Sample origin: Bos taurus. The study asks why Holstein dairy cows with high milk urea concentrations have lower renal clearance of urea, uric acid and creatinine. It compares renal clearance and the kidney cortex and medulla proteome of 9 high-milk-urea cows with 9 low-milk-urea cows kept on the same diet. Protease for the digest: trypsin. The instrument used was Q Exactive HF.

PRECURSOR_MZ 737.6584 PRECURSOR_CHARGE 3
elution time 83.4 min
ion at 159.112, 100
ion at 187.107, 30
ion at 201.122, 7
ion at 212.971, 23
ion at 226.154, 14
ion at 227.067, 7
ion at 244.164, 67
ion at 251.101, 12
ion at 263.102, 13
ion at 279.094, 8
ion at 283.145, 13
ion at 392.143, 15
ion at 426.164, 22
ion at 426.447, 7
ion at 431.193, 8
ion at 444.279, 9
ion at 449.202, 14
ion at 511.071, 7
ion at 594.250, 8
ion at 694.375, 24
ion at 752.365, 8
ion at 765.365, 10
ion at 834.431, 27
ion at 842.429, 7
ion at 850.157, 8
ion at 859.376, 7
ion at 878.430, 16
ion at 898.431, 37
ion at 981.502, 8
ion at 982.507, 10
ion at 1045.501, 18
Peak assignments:
mz,ion
244.16,y2 +PK
444.28,y4 +SL
694.38,y6 +SY
898.43,y8 +GM[Oxidation]
1045.50,y9 +F
187.11,b2 +SV
449.20,b4 +FD
226.15,y2-18
834.43,y8-64
981.50,y9-64
431.19,b4-18
594.25,b5-18
159.11,a2
201.12,int SL
251.10,int SY
263.10,int FD
279.09,int DY
392.14,int FED
426.16,int FDY
982.51,y9-64 isotope
Hits:
#1 SVFDYFEDYFGM[Oxidation]SYSLPK (prob. 0.90)
Mods: oxidation on M12
Chemical formula: C105H139N19O32S
Backbone bonds with an ion: 7 of 17
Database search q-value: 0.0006
Species: Bos taurus